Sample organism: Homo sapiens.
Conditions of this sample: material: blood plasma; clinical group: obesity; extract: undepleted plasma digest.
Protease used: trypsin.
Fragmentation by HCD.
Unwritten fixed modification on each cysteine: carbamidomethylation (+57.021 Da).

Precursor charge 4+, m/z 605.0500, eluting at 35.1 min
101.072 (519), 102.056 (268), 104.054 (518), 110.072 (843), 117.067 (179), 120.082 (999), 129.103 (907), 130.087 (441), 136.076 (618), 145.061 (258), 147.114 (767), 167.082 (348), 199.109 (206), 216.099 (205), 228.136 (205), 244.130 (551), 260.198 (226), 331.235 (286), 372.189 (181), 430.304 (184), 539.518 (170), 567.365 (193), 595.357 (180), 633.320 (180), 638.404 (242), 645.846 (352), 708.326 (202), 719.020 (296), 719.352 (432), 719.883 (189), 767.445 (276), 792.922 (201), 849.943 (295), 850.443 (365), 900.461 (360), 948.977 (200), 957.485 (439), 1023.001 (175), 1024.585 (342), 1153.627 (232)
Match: SGVQMNTNFFHESGLEAHVALK isolated at M+1 (fairly high, 90%)
Modifications: none; Species: Homo sapiens; Precursor neutral mass: 2416.171 Da (M+1 peak); Stretches of unproven order: S1-G2, S13-L15
Fragment matches: 101.072 -> imm(Q), 102.056 -> imm(E), 104.054 -> imm(M), 110.072 -> imm(H), 117.067 -> a2, 120.082 -> imm(F), 129.103 -> y1-H2O, 130.087 -> y1-NH3, 145.061 -> b2, 147.114 -> y1, 216.099 -> internal-NT, 228.136 -> internal-VQ, 244.130 -> b3, 260.198 -> y2, 331.235 -> y3, 372.189 -> b4, 430.304 -> y4, 567.365 -> y5, 638.404 -> y6, 645.846 -> y12++, 767.445 -> y7, 792.922 -> y14++, 849.943 -> y15++, 850.443 -> y15++ 13C, 900.461 -> y16++, 948.977 -> y17-NH3++, 957.485 -> y17++, 1023.001 -> y18++, 1024.585 -> y10, 1153.627 -> y11